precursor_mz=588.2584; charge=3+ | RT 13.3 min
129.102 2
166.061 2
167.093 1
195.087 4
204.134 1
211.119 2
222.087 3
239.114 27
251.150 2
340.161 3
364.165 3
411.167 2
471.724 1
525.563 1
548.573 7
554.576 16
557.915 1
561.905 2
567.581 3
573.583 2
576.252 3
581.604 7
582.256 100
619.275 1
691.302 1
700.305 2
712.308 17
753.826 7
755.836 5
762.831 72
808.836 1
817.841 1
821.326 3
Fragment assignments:
204.134 y(2) +GK
364.165 y(3) +C(+57.02)
821.326 y(7)
411.167 y(7)++
619.275 y(10)++ +RPY
712.308 y(12)++ +GE
762.831 y(13)++ +T
554.576 y(14)+++ +H
239.114 b(2) +TH
340.161 b(3) +T
471.724 b(8)++
700.305 b(12)++
808.836 b(14)++ +C(+57.02)G
129.102 y(1)-H2O
753.826 y(13)-H2O++
691.302 b(12)-H2O++
211.119 a(2)
582.256 parent-H2O+++
Likeliest peptide: THTGERPYPC(+57.02)AEC(+57.02)GK
Probability: 99%
Mods: carbamidomethylation on C10 and carbamidomethylation on C13
Formula: C72H111N23O25S2
Error: -1.7 ppm
Backbone bonds with an ion: 8 of 14
Neutral mass: 1761.753 Da

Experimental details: Experimental condition: run type: standard. Ion dissociation was performed by HCD. These are synthetic peptides, not a digest.